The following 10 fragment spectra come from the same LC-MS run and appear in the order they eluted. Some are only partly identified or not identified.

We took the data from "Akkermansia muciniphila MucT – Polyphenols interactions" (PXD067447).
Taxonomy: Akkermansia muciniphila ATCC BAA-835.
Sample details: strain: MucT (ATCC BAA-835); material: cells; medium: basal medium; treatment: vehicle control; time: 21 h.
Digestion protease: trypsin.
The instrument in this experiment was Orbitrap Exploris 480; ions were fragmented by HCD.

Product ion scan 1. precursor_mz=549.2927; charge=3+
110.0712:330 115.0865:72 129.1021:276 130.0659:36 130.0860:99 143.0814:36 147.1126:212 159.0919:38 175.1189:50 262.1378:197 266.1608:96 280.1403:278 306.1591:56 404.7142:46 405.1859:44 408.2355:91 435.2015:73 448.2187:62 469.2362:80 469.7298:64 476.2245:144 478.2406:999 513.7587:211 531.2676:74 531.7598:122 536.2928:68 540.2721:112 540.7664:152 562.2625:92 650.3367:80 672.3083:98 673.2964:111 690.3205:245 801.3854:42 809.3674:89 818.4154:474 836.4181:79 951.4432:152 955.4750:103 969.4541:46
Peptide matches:
- SVRESQEKAKADAAR (toss-up, 60%)
- something unlisted (toss-up, 40%)
Fragment matches: y(1) at 175.1189; b(5)++ at 280.1403

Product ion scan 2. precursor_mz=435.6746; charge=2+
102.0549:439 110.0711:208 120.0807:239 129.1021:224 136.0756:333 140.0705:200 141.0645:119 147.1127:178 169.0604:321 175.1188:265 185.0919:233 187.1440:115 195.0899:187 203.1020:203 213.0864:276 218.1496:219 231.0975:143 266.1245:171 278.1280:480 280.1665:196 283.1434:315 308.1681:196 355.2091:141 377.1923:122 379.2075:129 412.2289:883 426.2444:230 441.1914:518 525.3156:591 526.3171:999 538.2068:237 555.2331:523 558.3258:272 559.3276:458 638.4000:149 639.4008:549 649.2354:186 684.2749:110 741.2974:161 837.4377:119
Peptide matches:
- EGENYCR (near certain, 99%)
Fragment matches: a(1) at 102.0549; imm Y at 136.0756; b(2)-H2O at 169.0604; y(1) at 175.1188; y(2) at 278.1280; y(3) at 441.1914; y(4)-NH3 at 538.2068; y(4) at 555.2331; y(5) at 684.2749; y(6) at 741.2974
Apparently also in the isolation window: ETIIGHAK, charge 2, m/z 434.75; its peaks: y(1) at 147.1127; y(2) at 218.1496; b(2) at 231.0975; y(3) at 355.2091; y(4) at 412.2289; y(5) at 525.3156; y(6) at 638.4000

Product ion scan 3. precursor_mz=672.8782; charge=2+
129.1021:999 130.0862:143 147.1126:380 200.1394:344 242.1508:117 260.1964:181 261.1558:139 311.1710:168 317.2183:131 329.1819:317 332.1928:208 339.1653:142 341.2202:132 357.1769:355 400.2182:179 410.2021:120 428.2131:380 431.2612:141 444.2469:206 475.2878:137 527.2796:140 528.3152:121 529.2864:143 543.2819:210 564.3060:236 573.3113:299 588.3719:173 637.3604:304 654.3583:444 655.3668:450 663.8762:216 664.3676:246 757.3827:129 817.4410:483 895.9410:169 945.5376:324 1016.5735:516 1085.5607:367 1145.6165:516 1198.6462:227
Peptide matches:
- AKEAKNDLSGAIK (near certain, 99%)
Fragment matches: y(1)-H2O at 129.1021; y(1)-NH3 at 130.0862; y(1) at 147.1126; b(2) at 200.1394; internal GAI at 242.1508; y(2) at 260.1964; b(3)-H2O at 311.1710; b(3) at 329.1819; b(4) at 400.2182; y(5) at 475.2878; b(5) at 528.3152; b(11)++ at 543.2819; y(11)-H2O++ at 564.3060; y(11)++ at 573.3113; y(6) at 588.3719; y(12)++ at 637.3604; precursor-H2O++ at 663.8762; precursor-NH3++ at 664.3676; b(7) at 757.3827; y(8) at 817.4410; y(9) at 945.5376; y(10) at 1016.5735; b(11) at 1085.5607; y(11) at 1145.6165; b(12) at 1198.6462

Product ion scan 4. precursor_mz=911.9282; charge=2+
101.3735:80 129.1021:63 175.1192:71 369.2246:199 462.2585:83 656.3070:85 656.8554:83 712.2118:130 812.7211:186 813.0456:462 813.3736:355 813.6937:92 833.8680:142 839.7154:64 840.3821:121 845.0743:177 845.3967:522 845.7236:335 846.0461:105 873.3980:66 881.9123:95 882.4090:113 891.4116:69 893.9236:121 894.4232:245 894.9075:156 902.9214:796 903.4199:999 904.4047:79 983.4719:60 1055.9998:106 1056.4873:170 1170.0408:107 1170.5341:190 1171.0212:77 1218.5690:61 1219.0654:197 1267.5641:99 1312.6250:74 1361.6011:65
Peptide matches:
- ERVPNEDYSVGDRMR (toss-up, 60%)
- something unlisted (toss-up, 40%)
Fragment matches: y(1) at 175.1192; y(3) at 462.2585; b(7) at 840.3821; precursor-H2O++ at 902.9214; precursor-NH3++ at 903.4199; y(8) at 983.4719; b(12) at 1361.6011

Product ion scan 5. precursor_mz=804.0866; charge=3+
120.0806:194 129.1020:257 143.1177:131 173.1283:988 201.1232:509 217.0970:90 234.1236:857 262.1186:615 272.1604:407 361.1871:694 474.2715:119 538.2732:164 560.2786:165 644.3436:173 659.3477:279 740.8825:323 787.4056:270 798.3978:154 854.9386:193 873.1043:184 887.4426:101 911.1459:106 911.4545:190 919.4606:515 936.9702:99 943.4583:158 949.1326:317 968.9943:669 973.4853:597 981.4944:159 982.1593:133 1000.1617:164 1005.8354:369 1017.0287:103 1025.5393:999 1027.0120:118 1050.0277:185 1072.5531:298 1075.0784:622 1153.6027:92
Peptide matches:
- NFVLVELDYPRGKEQSKEMK (very likely, 90%)
Fragment matches: imm F at 120.0806; y(1)-H2O at 129.1020; a(2) at 234.1236; b(2) at 262.1186; b(3) at 361.1871; b(4) at 474.2715; y(11)++ at 659.3477; y(12)++ at 740.8825; y(13)++ at 798.3978; y(14)++ at 854.9386; y(15)++ at 919.4606; y(16)++ at 968.9943; y(17)-NH3++ at 1017.0287; y(17)++ at 1025.5393; y(18)++ at 1075.0784
Apparently also in the isolation window: TVAVNNGPNHLHGGIQGFDSKVWQVQEAGR, charge 4, m/z 804.66; its peaks: b(2) at 201.1232; b(3) at 272.1604; y(5) at 560.2786; y(7) at 787.4056; y(8) at 973.4853; y(9) at 1072.5531

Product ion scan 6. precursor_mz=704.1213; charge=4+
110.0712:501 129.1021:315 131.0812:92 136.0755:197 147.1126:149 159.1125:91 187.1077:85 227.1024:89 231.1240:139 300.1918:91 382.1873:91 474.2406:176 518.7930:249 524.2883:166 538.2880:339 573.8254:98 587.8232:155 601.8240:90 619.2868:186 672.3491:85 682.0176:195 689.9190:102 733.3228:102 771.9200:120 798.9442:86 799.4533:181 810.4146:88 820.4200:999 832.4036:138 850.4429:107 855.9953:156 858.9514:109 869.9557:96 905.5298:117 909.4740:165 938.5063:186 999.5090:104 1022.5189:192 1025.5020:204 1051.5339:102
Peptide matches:
- KHLGYLPEHVPLYDDQRVTEYLK (very likely, 90%)
Fragment matches: imm H at 110.0712; y(1)-H2O at 129.1021; imm Y at 136.0755; y(1) at 147.1126; internal PE at 227.1024; y(8)++ at 518.7930; b(9)++ at 538.2880; b(10)++ at 587.8232; y(13)++ at 820.4200; y(14)++ at 869.9557; b(8) at 938.5063; b(17)-H2O++ at 1022.5189; y(17)++ at 1051.5339

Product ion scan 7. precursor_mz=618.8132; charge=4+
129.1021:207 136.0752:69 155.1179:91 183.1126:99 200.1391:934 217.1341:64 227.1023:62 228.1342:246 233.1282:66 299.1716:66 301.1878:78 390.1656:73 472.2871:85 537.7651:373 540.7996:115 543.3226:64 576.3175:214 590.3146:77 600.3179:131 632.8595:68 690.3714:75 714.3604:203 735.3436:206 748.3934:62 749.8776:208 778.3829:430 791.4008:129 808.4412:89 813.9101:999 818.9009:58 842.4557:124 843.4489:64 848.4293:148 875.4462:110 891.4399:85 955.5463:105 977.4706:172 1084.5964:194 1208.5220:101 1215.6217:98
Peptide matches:
- DFIRDMISDDLASGKHQAPVTR (very likely, 90%)
Fragment matches: y(4)-NH3++ at 228.1342; y(4) at 472.2871; y(10)++ at 540.7996; y(5) at 543.3226; y(11)++ at 576.3175; y(12)++ at 632.8595; y(13)++ at 690.3714; y(15)++ at 791.4008; y(7) at 808.4412; b(7) at 891.4399; b(10) at 1208.5220
Apparently also in the isolation window: NIAGPWMELKNPCVGPK, charge 3, m/z 618.65; its peaks: b(3) at 299.1716; y(3) at 301.1878; y(6) at 600.3179; y(7) at 714.3604; y(8) at 842.4557; y(11) at 1215.6217

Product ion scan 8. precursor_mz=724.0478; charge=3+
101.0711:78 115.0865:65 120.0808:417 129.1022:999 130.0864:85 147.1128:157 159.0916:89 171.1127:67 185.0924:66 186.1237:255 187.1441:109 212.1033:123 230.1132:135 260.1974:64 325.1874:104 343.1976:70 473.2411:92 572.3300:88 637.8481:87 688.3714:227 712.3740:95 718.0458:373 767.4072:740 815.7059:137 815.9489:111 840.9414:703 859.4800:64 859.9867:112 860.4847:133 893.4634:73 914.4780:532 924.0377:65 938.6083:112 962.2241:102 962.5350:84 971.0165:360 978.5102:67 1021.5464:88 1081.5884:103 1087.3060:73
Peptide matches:
- QTLFFSATMSPEISRLVSR (very likely, 90%)
Fragment matches: a(1) at 101.0711; imm F at 120.0808; internal SP at 185.0924; b(2)-H2O at 212.1033; b(2) at 230.1132; b(3)-H2O at 325.1874; b(3) at 343.1976; b(4)-NH3 at 473.2411; y(10)++ at 572.3300; y(11)++ at 637.8481; y(12)++ at 688.3714; precursor-H2O+++ at 718.0458; y(14)++ at 767.4072; y(15)++ at 840.9414; y(16)++ at 914.4780; y(17)++ at 971.0165; y(18)++ at 1021.5464

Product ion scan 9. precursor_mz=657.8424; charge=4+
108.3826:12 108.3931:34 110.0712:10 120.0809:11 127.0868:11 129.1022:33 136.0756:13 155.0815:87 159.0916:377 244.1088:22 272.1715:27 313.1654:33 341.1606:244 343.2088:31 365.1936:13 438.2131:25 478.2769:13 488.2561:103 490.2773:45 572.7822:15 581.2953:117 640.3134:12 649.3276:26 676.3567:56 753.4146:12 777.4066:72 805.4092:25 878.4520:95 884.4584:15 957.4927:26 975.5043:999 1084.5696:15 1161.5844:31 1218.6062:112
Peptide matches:
- NIHILADQNPDEALSIMDSYLKK (very likely, 90%)
Fragment matches: imm H at 110.0712; y(1)-H2O at 129.1022; imm Y at 136.0756; b(3) at 365.1936; b(4) at 478.2769; y(6) at 753.4146; y(14)++ at 805.4092; y(7) at 884.4584; y(9) at 1084.5696

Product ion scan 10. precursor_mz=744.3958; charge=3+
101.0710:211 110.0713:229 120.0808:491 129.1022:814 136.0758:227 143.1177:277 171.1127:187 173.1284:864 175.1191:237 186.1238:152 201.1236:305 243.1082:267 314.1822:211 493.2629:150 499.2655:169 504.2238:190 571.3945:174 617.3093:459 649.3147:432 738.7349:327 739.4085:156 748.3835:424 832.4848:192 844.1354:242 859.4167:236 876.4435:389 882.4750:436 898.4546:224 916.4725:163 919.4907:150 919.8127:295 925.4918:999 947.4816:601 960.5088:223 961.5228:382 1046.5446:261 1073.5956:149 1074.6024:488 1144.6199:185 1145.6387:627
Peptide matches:
- GIPFMQIPTTVVAQVDSSVGGK (very likely, 90%)
Fragment matches: imm Q at 101.0710; imm F at 120.0808; y(1)-H2O at 129.1022; a(2) at 143.1177; b(2) at 171.1127; y(2)-H2O at 186.1238; internal PFMQ at 504.2238; internal PFMQI at 617.3093; y(7) at 649.3147; y(8) at 748.3835; y(9)-NH3 at 859.4167; y(9) at 876.4435; y(10) at 947.4816; y(11) at 1046.5446